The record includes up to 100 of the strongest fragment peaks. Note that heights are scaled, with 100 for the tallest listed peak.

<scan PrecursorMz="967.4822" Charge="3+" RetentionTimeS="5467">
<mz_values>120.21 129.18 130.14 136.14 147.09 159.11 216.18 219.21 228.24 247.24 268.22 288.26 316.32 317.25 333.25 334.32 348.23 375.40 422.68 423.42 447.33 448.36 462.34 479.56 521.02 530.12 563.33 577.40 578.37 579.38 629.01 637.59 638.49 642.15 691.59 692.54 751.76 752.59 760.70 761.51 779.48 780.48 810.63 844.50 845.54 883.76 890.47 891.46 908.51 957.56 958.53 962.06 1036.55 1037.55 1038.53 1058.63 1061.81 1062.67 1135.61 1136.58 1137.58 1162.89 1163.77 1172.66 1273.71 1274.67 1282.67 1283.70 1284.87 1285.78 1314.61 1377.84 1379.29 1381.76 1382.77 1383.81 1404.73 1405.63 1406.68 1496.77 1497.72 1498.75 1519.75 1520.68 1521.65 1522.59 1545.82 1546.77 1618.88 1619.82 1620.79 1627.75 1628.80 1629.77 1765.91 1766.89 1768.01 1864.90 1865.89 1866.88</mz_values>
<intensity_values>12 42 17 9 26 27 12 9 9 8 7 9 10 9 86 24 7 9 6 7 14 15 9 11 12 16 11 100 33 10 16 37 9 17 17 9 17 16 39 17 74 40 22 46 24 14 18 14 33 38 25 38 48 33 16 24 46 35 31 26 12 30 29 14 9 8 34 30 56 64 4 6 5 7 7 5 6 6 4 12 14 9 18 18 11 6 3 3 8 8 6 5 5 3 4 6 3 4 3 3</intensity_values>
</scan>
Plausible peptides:
1. AFRSDPGLLTNTMDVFVKEPSFDWK, probability 99%
Chemical formula: C133H198N32O39S | Theoretical neutral mass: 2899.4215 Da | Error: +1.1 ppm | Backbone bonds with an ion: 19 of 24 | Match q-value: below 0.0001 | Residues whose order the peaks leave open: A1-F2, P6-L8, P20-F22
Ions assigned: 147.09 [y1], 333.25 [y2], 448.36 [y3], 779.48 [y6], 908.51 [y7], 1036.55 [y8], 1135.61 [y9], 1282.67 [y10], 642.15 [y10 2+], 1381.76 [y11], 691.59 [y11 2+], 1496.77 [y12], 1627.75 [y13], 1162.89 [y20 2+], 219.21 [b2], 375.40 [b3], 462.34 [b4], 577.40 [b5], 844.50 [b8], 422.68 [b8 2+], 957.56 [b9], 479.56 [b9 2+], 1058.63 [b10], 530.12 [b10 2+], 1172.66 [b11], 1273.71 [b12], 637.59 [b12 2+], 1404.73 [b13], 1519.75 [b14], 760.70 [b14 2+], 1618.88 [b15], 1765.91 [b16], 883.76 [b16 2+], 1864.90 [b17], 1061.81 [b19 2+], 1284.87 [b23 2+], 1377.84 [b24 2+], 129.18 [y1-H2O], 890.47 [y7-H2O], 120.21 [imm. F], 159.11 [imm. W], 578.37 [b5 isotope], 780.48 [y6 isotope], 845.54 [b8 isotope], 958.53 [b9 isotope], 1037.55 [y8 isotope], 1136.58 [y9 isotope], 1274.67 [b12 isotope], 1283.70 [y10 isotope], 1382.77 [y11 isotope], 1405.63 [b13 isotope], 1520.68 [b14 isotope], 1619.82 [b15 isotope], 1628.80 [y13 isotope], 1766.89 [b16 isotope], 1865.89 [b17 isotope]

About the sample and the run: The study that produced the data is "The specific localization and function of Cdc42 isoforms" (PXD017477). The sample was sourced from Homo sapiens. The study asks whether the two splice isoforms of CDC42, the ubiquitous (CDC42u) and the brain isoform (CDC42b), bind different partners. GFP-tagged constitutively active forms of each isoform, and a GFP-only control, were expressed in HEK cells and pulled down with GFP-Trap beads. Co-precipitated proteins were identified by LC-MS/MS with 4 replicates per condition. Conditions of this sample: strain: HEK; material: cell lysate; extract: GFP-Trap immunoprecipitation, on-bead trypsin/LysC digest; time: 2 days after transfection. The proteins had been digested by trypsin. Acquired on Orbitrap Fusion with HCD. Fragment m/z values are accurate only to about 0.5.